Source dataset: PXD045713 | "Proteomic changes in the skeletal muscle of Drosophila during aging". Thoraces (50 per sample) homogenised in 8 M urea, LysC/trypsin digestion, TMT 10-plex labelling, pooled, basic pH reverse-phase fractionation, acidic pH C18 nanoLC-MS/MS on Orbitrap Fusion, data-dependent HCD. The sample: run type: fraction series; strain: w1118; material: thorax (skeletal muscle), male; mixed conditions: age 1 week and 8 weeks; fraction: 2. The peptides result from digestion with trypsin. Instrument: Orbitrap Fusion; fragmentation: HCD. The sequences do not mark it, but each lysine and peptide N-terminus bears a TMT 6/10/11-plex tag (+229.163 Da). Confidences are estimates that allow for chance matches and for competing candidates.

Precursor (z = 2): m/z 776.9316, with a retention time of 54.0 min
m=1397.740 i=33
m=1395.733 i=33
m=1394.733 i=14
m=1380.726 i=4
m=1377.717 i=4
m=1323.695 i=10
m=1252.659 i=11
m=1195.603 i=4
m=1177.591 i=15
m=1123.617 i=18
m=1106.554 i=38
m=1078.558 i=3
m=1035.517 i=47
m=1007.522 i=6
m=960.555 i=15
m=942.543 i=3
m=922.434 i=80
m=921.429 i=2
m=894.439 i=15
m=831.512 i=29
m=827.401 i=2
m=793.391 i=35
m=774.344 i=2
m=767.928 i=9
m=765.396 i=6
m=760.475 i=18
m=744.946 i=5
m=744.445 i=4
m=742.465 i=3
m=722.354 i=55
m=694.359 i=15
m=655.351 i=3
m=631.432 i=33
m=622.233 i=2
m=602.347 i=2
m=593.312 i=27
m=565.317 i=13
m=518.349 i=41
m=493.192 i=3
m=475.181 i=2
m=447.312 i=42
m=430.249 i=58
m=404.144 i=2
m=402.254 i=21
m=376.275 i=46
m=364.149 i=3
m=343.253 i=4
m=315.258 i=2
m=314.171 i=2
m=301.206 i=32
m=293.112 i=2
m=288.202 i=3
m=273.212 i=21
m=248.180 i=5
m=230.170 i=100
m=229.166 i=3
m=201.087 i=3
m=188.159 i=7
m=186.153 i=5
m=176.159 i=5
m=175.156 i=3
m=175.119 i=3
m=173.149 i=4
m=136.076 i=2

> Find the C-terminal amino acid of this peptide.
K, lysine.

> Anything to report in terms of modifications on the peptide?
None.

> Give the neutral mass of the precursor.
1551.849 Da, the result of (m/z minus 1.00728) times 2.

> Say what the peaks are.
y1 +K (376.275), y2 +A (447.312), y3 +A (518.349), y4 +L (631.432), y5 +E (760.475), y6 +A (831.512), y7 +E (960.555), y8 +Y (1123.617), y9 +E (1252.659), b1 +A (301.206), b2 +E (430.249), b3 +Y (593.312), b4 +E (722.354), b5 +A (793.391), b6 +E (922.434), b7 +L (1035.517), b8 +A (1106.554), b9 +A (1177.591), y5-H2O (742.465), y7-H2O (942.543), a1 (273.212), a2 (402.254), a3 (565.317), a4 (694.359), a5 (765.396), a6 (894.439), a7 (1007.522), a8 (1078.558), precursor-H2O(2+) (767.928), internal EA (201.087), internal EY (293.112), internal AEL (314.171), internal YEA (364.149), internal EYEA (493.192), imm(Y) (136.076), cleaved tag (230.170)

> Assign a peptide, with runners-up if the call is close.
1. AEYEAELAAK: 99%

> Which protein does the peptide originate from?
threonine--tRNA ligase (ThrRS, Q8MRL7), residues 95 to 104.